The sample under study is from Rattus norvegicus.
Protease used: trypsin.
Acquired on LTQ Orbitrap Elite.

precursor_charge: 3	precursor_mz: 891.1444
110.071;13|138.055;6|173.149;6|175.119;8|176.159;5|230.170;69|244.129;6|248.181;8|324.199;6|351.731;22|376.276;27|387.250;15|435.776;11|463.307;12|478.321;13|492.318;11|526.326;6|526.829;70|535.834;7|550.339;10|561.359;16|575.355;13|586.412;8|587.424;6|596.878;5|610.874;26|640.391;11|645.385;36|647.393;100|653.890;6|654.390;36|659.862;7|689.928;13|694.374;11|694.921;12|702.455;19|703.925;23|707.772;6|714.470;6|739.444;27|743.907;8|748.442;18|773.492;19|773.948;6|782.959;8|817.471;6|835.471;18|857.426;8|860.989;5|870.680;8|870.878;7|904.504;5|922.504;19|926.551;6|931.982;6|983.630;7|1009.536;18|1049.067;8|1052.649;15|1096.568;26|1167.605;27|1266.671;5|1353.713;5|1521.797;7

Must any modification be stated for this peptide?
Yes. Present: a TMT 6/10/11-plex tag on the N-terminus, a TMT 6/10/11-plex tag on K1, phosphorylation on S6 and a TMT 6/10/11-plex tag on K20.

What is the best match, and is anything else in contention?
(tmt)-K(tmt)DAPIS(ph)PASVASSSSTPSSK(tmt)
How sure: confident

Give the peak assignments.
647.393 = y4+; 526.829 = b6-H3PO4++; 230.170 = tag ion; 654.390 = b9-H3PO4++; 376.276 = y1+; 1167.605 = y10+; 739.444 = b11-H3PO4++; 610.874 = b8-H3PO4++; 1096.568 = y9+; 703.925 = b10-H3PO4++; 351.731 = b2++; 922.504 = y7+; 773.492 = b3+; 702.455 = b2+; 1009.536 = y8+; 748.442 = y5+; 835.471 = y6+; 387.250 = b3++; 1052.649 = b6-H3PO4+; 575.355 = b7-H3PO4++; 463.307 = y2+; 435.776 = b4++; 492.318 = b5++; 694.374 = b9-H2O++; 550.339 = y3+; 743.907 = b10-H2O++; 782.959 = b12-H3PO4++; 659.862 = b8++; 983.630 = b5+; 1521.797 = y14+; 324.199 = y4++; 587.424 = b1+; 1353.713 = y12+; 1266.671 = y11+

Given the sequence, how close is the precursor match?
The calculated value is m/z 891.1435, and the resulting error is +1.0 ppm.

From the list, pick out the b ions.
b1, b2, b3, b4, b5 and b8.